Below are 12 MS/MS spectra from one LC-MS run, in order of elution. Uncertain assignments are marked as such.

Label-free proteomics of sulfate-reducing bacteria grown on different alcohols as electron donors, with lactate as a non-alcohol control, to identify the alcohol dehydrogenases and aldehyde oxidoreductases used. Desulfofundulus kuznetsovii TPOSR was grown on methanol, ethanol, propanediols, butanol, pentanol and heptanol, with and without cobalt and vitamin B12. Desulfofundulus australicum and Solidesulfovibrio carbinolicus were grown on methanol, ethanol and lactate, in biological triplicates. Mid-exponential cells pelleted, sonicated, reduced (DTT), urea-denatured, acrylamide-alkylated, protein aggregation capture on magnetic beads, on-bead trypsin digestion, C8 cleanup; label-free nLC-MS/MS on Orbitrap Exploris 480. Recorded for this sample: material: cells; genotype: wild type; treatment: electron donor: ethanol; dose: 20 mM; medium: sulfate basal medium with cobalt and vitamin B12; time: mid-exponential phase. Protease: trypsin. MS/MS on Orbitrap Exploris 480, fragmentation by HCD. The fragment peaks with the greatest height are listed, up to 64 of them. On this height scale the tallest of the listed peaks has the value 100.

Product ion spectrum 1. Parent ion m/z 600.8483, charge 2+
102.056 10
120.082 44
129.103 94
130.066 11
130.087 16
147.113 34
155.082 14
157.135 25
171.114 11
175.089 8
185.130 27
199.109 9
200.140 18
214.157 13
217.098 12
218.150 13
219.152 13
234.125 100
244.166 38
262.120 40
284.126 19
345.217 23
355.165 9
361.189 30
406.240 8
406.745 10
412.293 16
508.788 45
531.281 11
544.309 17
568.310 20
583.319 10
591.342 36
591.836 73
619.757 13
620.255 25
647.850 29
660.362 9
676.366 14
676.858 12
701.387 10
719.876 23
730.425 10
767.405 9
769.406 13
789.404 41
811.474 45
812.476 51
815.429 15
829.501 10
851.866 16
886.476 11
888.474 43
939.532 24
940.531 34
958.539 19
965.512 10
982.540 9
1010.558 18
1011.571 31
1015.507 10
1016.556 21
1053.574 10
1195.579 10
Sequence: LAKVEAELAEK [0.95]
Intensity explained: 26%; Observed mass: 1199.682 Da
Marked peaks: [(147.113, "y1"), (660.362, "y6"), (789.404, "y7"), (888.474, "y8"), (508.788, "y9^2+"), (544.309, "y10^2+"), (185.130, "b2"), (412.293, "b4"), (129.103, "y1-H2O"), (130.087, "y1-NH3"), (157.135, "a2"), (102.056, "imm. E")]
Likely interfering peptide: LAEANGIADPTK [z=2] - y3 345.217, y5 531.281, y7 701.387, y8 815.429, y10 1015.507

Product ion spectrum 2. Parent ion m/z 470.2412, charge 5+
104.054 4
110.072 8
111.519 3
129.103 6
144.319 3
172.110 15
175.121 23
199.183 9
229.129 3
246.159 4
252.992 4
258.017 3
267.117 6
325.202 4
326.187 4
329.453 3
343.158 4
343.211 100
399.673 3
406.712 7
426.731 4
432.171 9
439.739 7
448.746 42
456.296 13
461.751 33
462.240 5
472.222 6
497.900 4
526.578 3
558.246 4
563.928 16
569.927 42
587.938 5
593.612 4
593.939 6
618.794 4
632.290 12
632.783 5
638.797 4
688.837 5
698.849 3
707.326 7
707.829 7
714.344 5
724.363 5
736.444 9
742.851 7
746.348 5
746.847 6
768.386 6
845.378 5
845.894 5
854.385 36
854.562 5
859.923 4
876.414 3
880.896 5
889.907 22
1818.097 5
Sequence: MYHGTAHTVGAHIDTDAIIPAR [0.99]
Intensity explained: 57%; Observed mass: 2346.170 Da
Marked peaks: [(175.121, "y1"), (246.159, "y2"), (343.211, "y3"), (172.110, "y3^2+"), (456.296, "y4"), (432.171, "b3"), (399.673, "b7^2+"), (632.290, "b12^2+"), (688.837, "b13^2+"), (746.348, "b14^2+"), (497.900, "b14^3+"), (854.385, "b16^2+"), (569.927, "b16^3+"), (889.907, "b17^2+"), (593.612, "b17^3+"), (229.129, "y2-NH3"), (325.202, "y3-H2O"), (326.187, "y3-NH3"), (845.378, "b16-H2O^2+"), (880.896, "b17-H2O^2+"), (267.117, "a2"), (104.054, "imm. M"), (110.072, "imm. H"), (746.847, "b14^2+ M+1")]

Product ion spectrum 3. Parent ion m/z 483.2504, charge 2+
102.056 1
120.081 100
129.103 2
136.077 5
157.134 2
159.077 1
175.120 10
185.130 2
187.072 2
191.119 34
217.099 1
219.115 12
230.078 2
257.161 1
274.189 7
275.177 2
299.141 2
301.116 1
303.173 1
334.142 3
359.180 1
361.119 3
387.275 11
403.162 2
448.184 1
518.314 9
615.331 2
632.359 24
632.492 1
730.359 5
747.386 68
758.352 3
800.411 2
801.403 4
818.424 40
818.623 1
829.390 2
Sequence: FADNMLVR [0.99]
Intensity explained: 93%; Observed mass: 964.486 Da
Marked peaks: [(175.120, "y1"), (274.189, "y2"), (387.275, "y3"), (518.314, "y4"), (632.359, "y5"), (747.386, "y6"), (818.424, "y7"), (219.115, "b2"), (334.142, "b3"), (448.184, "b4"), (257.161, "y2-NH3"), (615.331, "y5-NH3"), (730.359, "y6-NH3"), (800.411, "y7-H2O"), (801.403, "y7-NH3"), (191.119, "a2"), (159.077, "internal AD-CO"), (187.072, "internal AD"), (230.078, "internal DN"), (301.116, "internal ADN"), (359.180, "internal NML"), (361.119, "internal DNM"), (120.081, "imm. F")]

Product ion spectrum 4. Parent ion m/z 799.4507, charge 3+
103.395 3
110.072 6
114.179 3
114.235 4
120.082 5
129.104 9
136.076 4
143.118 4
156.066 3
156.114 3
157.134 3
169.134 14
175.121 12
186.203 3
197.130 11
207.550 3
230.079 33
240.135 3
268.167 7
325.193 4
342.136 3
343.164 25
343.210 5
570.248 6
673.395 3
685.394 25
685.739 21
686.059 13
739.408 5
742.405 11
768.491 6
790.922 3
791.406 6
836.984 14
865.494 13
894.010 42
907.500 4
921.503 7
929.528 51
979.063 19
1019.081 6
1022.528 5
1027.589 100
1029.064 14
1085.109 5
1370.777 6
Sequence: NDLPVAGGPVSPILQLHREIDR [0.90]
Intensity explained: 70%; Observed mass: 2395.330 Da
Marked peaks: [(175.121, "y1"), (836.984, "y14^2+"), (865.494, "y15^2+"), (894.010, "y16^2+"), (929.528, "y17^2+"), (979.063, "y18^2+"), (1027.589, "y19^2+"), (685.394, "y19^3+"), (230.079, "b2"), (343.164, "b3"), (921.503, "y7-NH3"), (1019.081, "y19-NH3^2+"), (169.134, "internal PV-CO"), (197.130, "internal PV"), (268.167, "internal PVA"), (110.072, "imm. H")]

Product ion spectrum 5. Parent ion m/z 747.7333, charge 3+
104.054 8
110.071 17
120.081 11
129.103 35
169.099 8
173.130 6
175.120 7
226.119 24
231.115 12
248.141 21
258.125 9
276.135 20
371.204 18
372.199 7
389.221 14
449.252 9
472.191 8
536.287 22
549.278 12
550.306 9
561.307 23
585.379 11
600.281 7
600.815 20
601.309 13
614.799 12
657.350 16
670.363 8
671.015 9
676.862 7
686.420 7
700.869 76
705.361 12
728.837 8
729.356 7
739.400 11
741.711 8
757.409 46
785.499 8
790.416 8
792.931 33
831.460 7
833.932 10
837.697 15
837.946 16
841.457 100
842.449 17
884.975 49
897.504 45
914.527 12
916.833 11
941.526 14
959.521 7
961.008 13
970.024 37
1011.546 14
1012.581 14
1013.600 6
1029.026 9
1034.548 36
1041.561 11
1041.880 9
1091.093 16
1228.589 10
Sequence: ALHFVREDEMVEVTPLSIR [0.90]
Intensity explained: 19%; Observed mass: 2240.178 Da
Marked peaks: [(175.120, "y1"), (585.379, "y5"), (686.420, "y6"), (785.499, "y7"), (914.527, "y8"), (1013.600, "y9"), (1029.026, "y17^2+"), (549.278, "b9^2+"), (1228.589, "b10"), (614.799, "b10^2+"), (728.837, "b12^2+"), (897.504, "y8-NH3"), (449.252, "y8-NH3^2+"), (550.306, "b5-H2O"), (741.711, "p-H2O^3+"), (104.054, "imm. M"), (110.071, "imm. H"), (120.081, "imm. F")]

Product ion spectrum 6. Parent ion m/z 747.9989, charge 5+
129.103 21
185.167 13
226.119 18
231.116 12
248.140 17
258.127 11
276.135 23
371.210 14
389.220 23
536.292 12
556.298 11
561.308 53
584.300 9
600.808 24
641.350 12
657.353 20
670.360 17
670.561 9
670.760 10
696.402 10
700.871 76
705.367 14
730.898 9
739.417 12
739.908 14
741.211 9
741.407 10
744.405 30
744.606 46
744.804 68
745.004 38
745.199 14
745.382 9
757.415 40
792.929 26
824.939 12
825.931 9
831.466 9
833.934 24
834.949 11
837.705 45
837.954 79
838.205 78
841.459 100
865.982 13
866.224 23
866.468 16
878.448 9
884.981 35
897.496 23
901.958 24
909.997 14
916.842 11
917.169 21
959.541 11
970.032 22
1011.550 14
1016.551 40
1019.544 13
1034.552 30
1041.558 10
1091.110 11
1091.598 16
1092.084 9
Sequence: QFLPQMDKPQVDKIEGLSPAISLEQQTATRNPR [0.99]
Intensity explained: 60%; Observed mass: 3734.958 Da
Marked peaks: [(536.292, "y9^2+"), (600.808, "y10^2+"), (657.353, "y11^2+"), (700.871, "y12^2+"), (757.415, "y13^2+"), (792.929, "y14^2+"), (841.459, "y15^2+"), (561.308, "y15^3+"), (884.981, "y16^2+"), (970.032, "y18^2+"), (1034.552, "y19^2+"), (1091.110, "y20^2+"), (916.842, "y25^3+"), (959.541, "y26^3+"), (1041.558, "y28^3+"), (670.360, "y30^5+"), (276.135, "b2"), (389.220, "b3"), (745.382, "b6"), (834.949, "b14^2+"), (696.402, "y6-H2O"), (258.127, "b2-H2O"), (371.210, "b3-H2O"), (825.931, "b14-H2O^2+"), (1019.544, "b18-NH3^2+"), (248.140, "a2"), (744.405, "p-H2O^5+"), (744.606, "p-NH3^5+"), (226.119, "internal PQ"), (670.561, "y30^5+ M+1"), (670.760, "y30^5+ M+2"), (744.804, "p-NH3^5+ M+1"), (745.004, "p-NH3^5+ M+2"), (745.199, "p-NH3^5+ M+3"), (917.169, "y25^3+ M+1")]

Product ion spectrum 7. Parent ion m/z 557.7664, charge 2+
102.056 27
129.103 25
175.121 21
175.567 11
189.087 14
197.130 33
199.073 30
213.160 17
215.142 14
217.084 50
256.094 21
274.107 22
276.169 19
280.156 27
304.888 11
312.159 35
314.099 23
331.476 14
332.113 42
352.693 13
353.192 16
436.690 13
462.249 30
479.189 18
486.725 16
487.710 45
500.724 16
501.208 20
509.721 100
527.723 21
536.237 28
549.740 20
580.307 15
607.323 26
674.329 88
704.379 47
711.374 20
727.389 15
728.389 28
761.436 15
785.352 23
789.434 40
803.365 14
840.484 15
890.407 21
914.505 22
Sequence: (-17.03)-QLSEDPWTR [0.99]
Intensity explained: 32%; Observed mass: 1113.518 Da
Marked peaks: [(175.121, "y1"), (276.169, "y2"), (462.249, "y3"), (280.156, "y4^2+"), (674.329, "y5"), (803.365, "y6"), (890.407, "y7"), (312.159, "b3"), (197.130, "a2"), (314.099, "internal SED-H2O"), (332.113, "internal SED"), (102.056, "imm. E")]

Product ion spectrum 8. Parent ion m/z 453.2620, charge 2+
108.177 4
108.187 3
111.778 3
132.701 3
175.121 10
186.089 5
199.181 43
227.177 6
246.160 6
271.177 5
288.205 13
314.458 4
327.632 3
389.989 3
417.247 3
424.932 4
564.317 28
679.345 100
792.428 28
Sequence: LLDFELR [0.99]
Intensity explained: 86%; Observed mass: 904.509 Da
Marked peaks: [(175.121, "y1"), (288.205, "y2"), (417.247, "y3"), (564.317, "y4"), (679.345, "y5"), (792.428, "y6"), (227.177, "b2"), (271.177, "y2-NH3"), (199.181, "a2")]

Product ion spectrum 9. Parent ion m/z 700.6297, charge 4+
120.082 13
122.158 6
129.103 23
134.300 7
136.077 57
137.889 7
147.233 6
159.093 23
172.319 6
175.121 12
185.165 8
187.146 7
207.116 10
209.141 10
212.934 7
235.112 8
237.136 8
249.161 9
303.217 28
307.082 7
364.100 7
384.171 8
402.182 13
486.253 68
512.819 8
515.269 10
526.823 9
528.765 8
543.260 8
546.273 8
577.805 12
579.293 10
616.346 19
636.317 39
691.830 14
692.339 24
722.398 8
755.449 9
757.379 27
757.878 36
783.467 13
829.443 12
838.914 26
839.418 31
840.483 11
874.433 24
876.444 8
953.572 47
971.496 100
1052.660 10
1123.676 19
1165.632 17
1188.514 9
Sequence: IALKLDELGVAYIEGGWPGSNPTDKR [0.90]
Intensity explained: 64%; Observed mass: 2798.490 Da
Marked peaks: [(175.121, "y1"), (303.217, "y2"), (616.346, "y5"), (971.496, "y9"), (486.253, "y9^2+"), (579.293, "y10^2+"), (636.317, "y12^2+"), (757.379, "y14^2+"), (838.914, "y15^2+"), (783.467, "b7"), (953.572, "b9"), (526.823, "b10^2+"), (1123.676, "b11"), (691.830, "y13-H2O^2+"), (207.116, "internal AY-CO"), (235.112, "internal AY"), (136.077, "imm. Y"), (159.093, "imm. W"), (757.878, "y14^2+ M+1"), (839.418, "y15^2+ M+1")]

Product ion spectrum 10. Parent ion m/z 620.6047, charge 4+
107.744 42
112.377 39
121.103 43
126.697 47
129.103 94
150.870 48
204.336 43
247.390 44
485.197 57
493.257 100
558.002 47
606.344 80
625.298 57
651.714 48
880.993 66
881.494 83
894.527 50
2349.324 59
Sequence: STLLHLLGALDRPTSGQILFNGR [0.60]
Observed mass: 2478.390 Da
Marked peaks: [(493.257, "y4"), (606.344, "y5"), (880.993, "b17^2+"), (881.494, "b17^2+ M+1")]

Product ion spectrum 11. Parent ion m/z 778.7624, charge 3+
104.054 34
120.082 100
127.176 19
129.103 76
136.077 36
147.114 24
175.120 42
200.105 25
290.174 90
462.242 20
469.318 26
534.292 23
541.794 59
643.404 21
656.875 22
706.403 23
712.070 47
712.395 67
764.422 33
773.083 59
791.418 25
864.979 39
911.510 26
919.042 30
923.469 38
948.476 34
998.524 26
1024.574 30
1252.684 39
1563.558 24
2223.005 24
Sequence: AEIGRGDLVILDQFIDFTRR [0.90]
Intensity explained: 50%; Observed mass: 2333.265 Da
Marked peaks: [(175.120, "y1"), (290.174, "y4^2+"), (541.794, "y8^2+"), (712.395, "y11^2+"), (712.070, "y18^3+"), (911.510, "b9"), (1024.574, "b10"), (1252.684, "b12"), (764.422, "b14^2+"), (773.083, "p-NH3^3+"), (120.082, "imm. F")]

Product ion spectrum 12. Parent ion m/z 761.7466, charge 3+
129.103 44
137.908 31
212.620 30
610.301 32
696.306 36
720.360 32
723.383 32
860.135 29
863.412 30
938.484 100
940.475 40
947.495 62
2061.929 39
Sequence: IDEKYVQALATLGSALFMQGK [0.60]
Observed mass: 2282.218 Da
Marked peaks: [(610.301, "y5"), (723.383, "y6"), (938.484, "y9"), (947.495, "b8"), (129.103, "y1-H2O")]